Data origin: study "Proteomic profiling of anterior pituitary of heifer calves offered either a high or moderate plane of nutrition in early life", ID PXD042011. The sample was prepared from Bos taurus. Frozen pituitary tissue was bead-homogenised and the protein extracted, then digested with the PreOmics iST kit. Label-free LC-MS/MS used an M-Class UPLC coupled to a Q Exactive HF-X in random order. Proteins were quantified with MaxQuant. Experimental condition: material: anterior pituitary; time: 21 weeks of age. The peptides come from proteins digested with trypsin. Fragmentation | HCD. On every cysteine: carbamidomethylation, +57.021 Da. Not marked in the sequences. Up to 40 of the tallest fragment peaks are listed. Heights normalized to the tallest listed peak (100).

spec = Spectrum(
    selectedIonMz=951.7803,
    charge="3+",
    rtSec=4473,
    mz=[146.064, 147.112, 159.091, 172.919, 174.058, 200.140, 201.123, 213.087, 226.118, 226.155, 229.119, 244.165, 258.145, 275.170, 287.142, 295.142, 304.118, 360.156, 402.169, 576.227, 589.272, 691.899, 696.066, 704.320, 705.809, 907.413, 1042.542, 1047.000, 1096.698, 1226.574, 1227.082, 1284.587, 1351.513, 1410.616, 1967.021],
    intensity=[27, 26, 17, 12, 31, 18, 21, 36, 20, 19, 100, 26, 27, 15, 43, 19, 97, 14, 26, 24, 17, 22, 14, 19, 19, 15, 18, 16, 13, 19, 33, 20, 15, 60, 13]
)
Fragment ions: 146.064 (a1); 147.112 (y1); 159.091 (imm W); 174.058 (b1); 258.145 (y2-NH3); 275.170 (y2); 287.142 (b2); 360.156 (int(PDF)); 402.169 (b3); 576.227 (int(PDFTD)); 704.320 (int(PDFTDK)); 705.809 (y11^2+); 907.413 (y7); 1047.000 (y17^2+); 1226.574 (y20^2+); 1227.082 (y20^2+ isotope); 1410.616 (y11)
Top candidate: [Acetyl]-MIDPDFTDKPKLPENYTDETWQK
Probability correct: 90%
Also possible: -
Mods: acetylation on the N-terminus | Calculated mass: 2852.3215 Da | From protein: Cullin-4B (CUL4B, A0AAA9SAN6) | Location: 1-23 | Precursor neutral mass: 2852.319 Da | Residues whose order the peaks leave open: P4-F6, T7-L12, P13-Y16, T17-W21